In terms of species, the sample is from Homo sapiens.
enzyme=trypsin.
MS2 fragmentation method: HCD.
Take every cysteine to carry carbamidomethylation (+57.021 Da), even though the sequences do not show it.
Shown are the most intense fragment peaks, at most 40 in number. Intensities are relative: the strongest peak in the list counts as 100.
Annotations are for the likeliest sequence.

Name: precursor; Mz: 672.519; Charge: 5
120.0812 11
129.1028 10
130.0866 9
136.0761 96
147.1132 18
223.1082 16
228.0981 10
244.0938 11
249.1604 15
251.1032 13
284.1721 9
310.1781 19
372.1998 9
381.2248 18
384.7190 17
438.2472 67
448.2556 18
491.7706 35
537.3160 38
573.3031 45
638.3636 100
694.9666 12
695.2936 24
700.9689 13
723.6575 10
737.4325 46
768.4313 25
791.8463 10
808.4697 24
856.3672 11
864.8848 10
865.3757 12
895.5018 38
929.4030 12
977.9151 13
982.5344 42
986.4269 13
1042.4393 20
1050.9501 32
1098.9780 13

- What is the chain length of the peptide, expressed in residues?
  Length: 30 residues.

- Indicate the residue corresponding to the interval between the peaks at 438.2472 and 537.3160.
  The separation is 99.0688, consistent with valine (V) at residue mass 99.0684.

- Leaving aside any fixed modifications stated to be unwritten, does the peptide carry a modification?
  Yes; acetylation on the N-terminus.

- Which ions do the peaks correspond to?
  {"147.11": "y1", "284.17": "y2", "381.22": "y3", "438.25": "y4", "537.32": "y5", "638.36": "y6", "737.43": "y7", "808.47": "y8", "895.50": "y9", "448.26": "y9²⁺", "982.53": "y10", "491.77": "y10²⁺", "573.30": "y11²⁺", "864.88": "b15²⁺", "929.40": "b16²⁺", "986.43": "b17²⁺", "1050.95": "b18²⁺", "700.97": "b18³⁺", "129.10": "y1-H2O", "130.09": "y1-NH3", "977.92": "b17-NH3²⁺", "1042.44": "b18-NH3²⁺", "1098.98": "b19-NH3²⁺", "223.11": "int YS-CO", "244.09": "int EN", "251.10": "int YS", "372.20": "int QSR", "136.08": "immonium Y"}

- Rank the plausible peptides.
  (ac)-ELSGPEGKQSRPCMEENELYSSAVTVGPHK (99%)

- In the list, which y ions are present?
  y1, y2, y3, y4, y5, y6, y7, y8, y9, y10 and y11.